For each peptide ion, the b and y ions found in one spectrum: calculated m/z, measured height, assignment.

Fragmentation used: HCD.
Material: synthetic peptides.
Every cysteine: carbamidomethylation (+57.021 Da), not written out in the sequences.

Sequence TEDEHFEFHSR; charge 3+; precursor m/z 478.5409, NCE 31
175.12 588 y1
200.11 140 y3(2+)
231.10 360 b2
262.15 535 y2
273.64 136 y4(2+)
346.12 101 b3
399.21 322 y3
411.70 135 y6(2+)
444.67 10 b7(2+)
475.17 4 b4
480.23 946 y7(2+)
544.75 292 y8(2+)
546.28 329 y4
602.26 999 y9(2+)
630.25 39 b10(2+)
666.78 277 y10(2+)
675.32 492 y5
759.29 4 b6
822.39 755 y6
888.34 50 b7
959.45 91 y7

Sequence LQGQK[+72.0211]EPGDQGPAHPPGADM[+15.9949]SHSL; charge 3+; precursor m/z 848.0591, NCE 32
110.07 503 imm. H
132.10 30 y1
219.13 31 y2
242.15 823 b2
299.17 113 b3
314.18 21 b5(2+)
353.15 15 y6(2+)
356.19 93 y3
427.22 261 b7(2+)
427.23 261 b4
443.22 58 y4
514.23 127 y10(2+)
590.26 63 y5
618.28 37 y12(2+)
627.35 68 b5
695.31 20 y14(2+)
756.39 144 b6
758.36 102 b14(2+)
759.34 129 y15(2+)
833.35 157 y8
845.37 73 y17(2+)
853.44 50 b7
893.89 999 y18(2+)
930.40 56 y9
958.42 114 y19(2+)
1027.45 692 y10
1058.47 160 y20(2+)
1122.50 16 y21(2+)
1151.01 223 y22(2+)
1164.51 6 y11
1210.57 11 b11
1235.55 5 y12
1332.60 32 y13
1378.66 19 b13
1389.62 59 y14
1515.72 39 b14
1786.78 15 y18

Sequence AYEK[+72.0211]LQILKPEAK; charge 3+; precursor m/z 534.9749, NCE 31
147.11 999 y1
218.15 617 y2
235.11 655 b2
286.67 4 y5(2+)
347.19 29 y3
364.15 52 b3
399.76 13 y7(2+)
403.21 31 b6(2+)
444.25 922 y4
463.79 22 y8(2+)
520.33 313 y9(2+)
564.27 27 b4
572.34 375 y5
620.39 312 y10(2+)
684.91 671 y11(2+)
685.42 752 y6
693.39 22 b11(2+)
766.44 115 y12(2+)
798.51 252 y7
926.57 192 y8
1031.58 8 b8
1039.65 141 y9